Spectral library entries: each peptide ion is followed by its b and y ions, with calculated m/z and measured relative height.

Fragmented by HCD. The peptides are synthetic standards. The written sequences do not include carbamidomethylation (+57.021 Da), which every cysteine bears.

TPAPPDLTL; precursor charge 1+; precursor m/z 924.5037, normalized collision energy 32
199.108 3 b2
233.150 1 y2
270.145 3 b3
346.234 1 y3
367.198 6 b4
558.313 6 y5
579.277 3 b6
655.366 100 y6
692.361 5 b7
726.403 3 y7
793.409 2 b8
823.456 2 y8

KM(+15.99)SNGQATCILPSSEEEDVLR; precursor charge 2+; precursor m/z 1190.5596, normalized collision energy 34
175.119 12 y1
276.138 4 b2
288.203 4 y2
363.170 1 b3
387.271 19 y3
502.298 6 y4
631.341 4 y5
662.293 3 b6
733.330 2 b7
760.384 8 y6
834.377 2 b8
889.426 2 y7
976.458 5 y8
994.408 2 b9
1009.478 2 y18²⁺
1063.490 6 y9
1107.492 4 b10
1126.512 1 y20²⁺
1160.543 100 y10
1220.576 6 b11
1273.627 32 y11
1386.711 10 y12
1546.742 12 y13
1647.789 14 y14
1718.827 12 y15
1903.907 2 y17

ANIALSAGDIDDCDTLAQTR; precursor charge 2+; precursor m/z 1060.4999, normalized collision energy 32
175.119 9 y1
186.087 70 b2
276.167 17 y2
299.171 100 b3
370.208 71 b4
404.225 25 y3
475.262 31 y4
483.293 16 b5
570.325 8 b6
588.346 12 y5
641.362 3 b7
689.394 34 y6
775.841 3 y14²⁺
804.421 11 y7
813.410 2 b9
964.452 32 y8
1079.479 28 y9
1194.505 49 y10
1307.590 23 y11
1422.617 9 y12
1479.638 42 y13
1550.675 16 y14
1637.707 21 y15
1750.791 7 y16

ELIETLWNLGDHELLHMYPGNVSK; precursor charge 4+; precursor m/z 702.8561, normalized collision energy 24
147.113 1 y1
234.145 2 y2
243.134 40 b2
301.169 1 y6²⁺
333.213 1 y3
356.218 5 b3
382.701 1 y7²⁺
448.221 1 y8²⁺
485.261 2 b4
508.926 1 y13³⁺
516.750 3 y9²⁺
566.275 3 y15³⁺
573.292 1 y10²⁺
586.308 1 b5
601.330 7 y6
603.970 3 y16³⁺
629.834 1 y11²⁺
641.984 12 y17³⁺
694.356 23 y12²⁺
699.392 1 b6
704.011 59 y18³⁺
736.698 1 b18³⁺
741.705 39 y19³⁺
762.885 3 y13²⁺
764.394 5 y7
775.388 81 y20³⁺
818.402 100 y21³⁺
820.398 2 y14²⁺
848.909 15 y15²⁺
856.097 55 y22³⁺
885.472 1 b7
893.792 1 y23³⁺
895.434 4 y8
905.451 7 y16²⁺
962.473 9 y17²⁺
999.515 1 b8
1032.493 1 y9
1055.512 8 y18²⁺
1112.054 1 y19²⁺
1145.577 1 y10
1162.578 2 y20²⁺
1227.099 1 y21²⁺
1258.661 1 y11
1421.706 1 b12

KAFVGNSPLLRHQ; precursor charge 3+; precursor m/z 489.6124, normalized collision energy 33
147.076 100 y1
200.139 4 b2
284.135 4 y2
347.208 3 b3
352.690 3 b7²⁺
382.232 15 y6²⁺
425.748 3 y7²⁺
440.236 8 y3
446.276 3 b4
457.758 2 b9²⁺
482.770 2 y8²⁺
503.298 4 b5
511.281 8 y9²⁺
553.320 18 y4
560.815 5 y10²⁺
592.351 3 b11²⁺
617.341 5 b6
634.349 8 y11²⁺
666.405 9 y5
669.867 11 y12²⁺
704.373 8 b7
763.457 18 y6
850.489 9 y7
1021.554 4 y9

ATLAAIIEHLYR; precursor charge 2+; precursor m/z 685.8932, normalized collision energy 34
173.092 20 b2
175.119 38 y1
286.176 23 b3
338.182 10 y2
357.213 23 b4
415.730 11 y6²⁺
428.250 18 b5
451.266 7 y3
472.272 8 y7²⁺
507.790 9 y8²⁺
543.309 16 y9²⁺
588.325 45 y4
599.851 13 y10²⁺
650.375 3 y11²⁺
717.368 50 y5
830.452 100 y6
943.536 76 y7
1014.573 89 y8
1085.610 67 y9
1198.694 18 y10